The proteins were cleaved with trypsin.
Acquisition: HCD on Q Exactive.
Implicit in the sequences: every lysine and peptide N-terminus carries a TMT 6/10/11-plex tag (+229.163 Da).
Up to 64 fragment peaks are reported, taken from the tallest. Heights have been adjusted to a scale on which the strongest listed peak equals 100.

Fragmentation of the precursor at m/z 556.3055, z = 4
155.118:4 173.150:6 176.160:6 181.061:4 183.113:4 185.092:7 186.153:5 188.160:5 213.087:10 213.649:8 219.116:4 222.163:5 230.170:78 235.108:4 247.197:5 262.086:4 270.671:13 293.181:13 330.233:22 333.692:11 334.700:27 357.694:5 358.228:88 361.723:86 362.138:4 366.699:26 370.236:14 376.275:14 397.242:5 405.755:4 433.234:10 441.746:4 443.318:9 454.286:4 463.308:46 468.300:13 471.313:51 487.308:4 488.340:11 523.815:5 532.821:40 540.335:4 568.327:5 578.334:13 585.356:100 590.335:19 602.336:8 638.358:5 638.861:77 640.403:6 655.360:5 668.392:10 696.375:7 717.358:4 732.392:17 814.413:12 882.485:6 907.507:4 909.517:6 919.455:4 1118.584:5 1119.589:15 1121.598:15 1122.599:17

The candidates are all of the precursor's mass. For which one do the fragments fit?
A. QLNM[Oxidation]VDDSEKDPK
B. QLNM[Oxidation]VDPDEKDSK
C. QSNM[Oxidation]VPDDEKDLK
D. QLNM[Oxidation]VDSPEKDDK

Option B. Number of matched b and y ions: 7 for A, 12 for B, 2 for C and 7 for D.

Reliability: firm, 99%
Peak annotations:
376.275 y1
463.308 y2
578.334 y3
468.300 y4++
532.821 y5++
590.335 y6++
638.861 y7++
696.375 y8++
358.228 b1
471.313 b2
585.356 b3
732.392 b4
523.815 y5-H2O++
454.286 b2-NH3
568.327 b3-NH3
668.392 b4-CH4SO
882.485 b6-CH4SO
330.233 a1
443.318 a2
185.092 internal DP-CO
213.087 internal DP
262.086 internal NM[Oxidation]
362.138 internal M[Oxidation]VD
487.308 internal EK
602.336 internal DEK
717.358 internal DEKD
814.413 internal PDEKD
230.170 whole tag